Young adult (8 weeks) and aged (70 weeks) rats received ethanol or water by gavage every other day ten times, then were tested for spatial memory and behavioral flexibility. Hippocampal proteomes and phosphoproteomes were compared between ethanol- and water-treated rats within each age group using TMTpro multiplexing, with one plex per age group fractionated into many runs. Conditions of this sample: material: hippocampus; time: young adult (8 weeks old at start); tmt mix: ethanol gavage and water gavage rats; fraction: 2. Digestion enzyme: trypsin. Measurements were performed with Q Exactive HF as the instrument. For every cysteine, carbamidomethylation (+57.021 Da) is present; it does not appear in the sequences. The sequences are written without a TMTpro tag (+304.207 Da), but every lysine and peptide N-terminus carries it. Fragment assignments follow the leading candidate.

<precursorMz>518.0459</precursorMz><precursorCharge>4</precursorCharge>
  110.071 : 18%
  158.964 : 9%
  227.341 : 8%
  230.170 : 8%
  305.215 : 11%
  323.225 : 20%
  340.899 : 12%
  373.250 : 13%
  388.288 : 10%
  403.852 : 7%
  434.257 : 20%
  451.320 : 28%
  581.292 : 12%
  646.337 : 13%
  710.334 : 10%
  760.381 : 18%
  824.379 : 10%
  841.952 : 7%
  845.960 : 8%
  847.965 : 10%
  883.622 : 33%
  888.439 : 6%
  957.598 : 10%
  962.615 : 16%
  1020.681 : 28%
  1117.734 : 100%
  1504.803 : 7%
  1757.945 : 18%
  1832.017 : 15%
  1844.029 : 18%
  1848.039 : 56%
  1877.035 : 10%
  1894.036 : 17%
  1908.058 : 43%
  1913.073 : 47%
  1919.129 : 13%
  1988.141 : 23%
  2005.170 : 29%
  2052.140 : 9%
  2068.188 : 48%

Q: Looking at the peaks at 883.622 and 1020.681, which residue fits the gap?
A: A residue mass of 137.059, that of histidine (H), matches the observed gap of 137.059.

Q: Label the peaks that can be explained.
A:
451.320  y(1)
883.622  y(2)
1020.681  y(3)
340.899  y(3)^3
1117.734  y(4)
373.250  y(4)^3
434.257  b(1)
581.292  b(2)
710.334  b(3)
824.379  b(4)
646.337  b(3)-CH4SO
760.381  b(4)-CH4SO
888.439  b(5)-CH4SO
110.071  imm(H)
305.215  tag ion

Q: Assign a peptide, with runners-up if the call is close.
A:
#1 EM[Oxidation]ENQPHKK: 99%

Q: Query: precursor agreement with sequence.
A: Using the theoretical m/z of 518.0462, one obtains an error of -0.6 ppm.

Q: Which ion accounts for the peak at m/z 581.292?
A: The peak at m/z 581.292 is the ion b(2), which here means the first 2 residues (EM), charge 1+.

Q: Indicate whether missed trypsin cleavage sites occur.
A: Number missed: 1, directly after K8.

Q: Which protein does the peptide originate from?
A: Tyrosine-protein kinase (Abl2, F1M0N1), residues 672 to 680.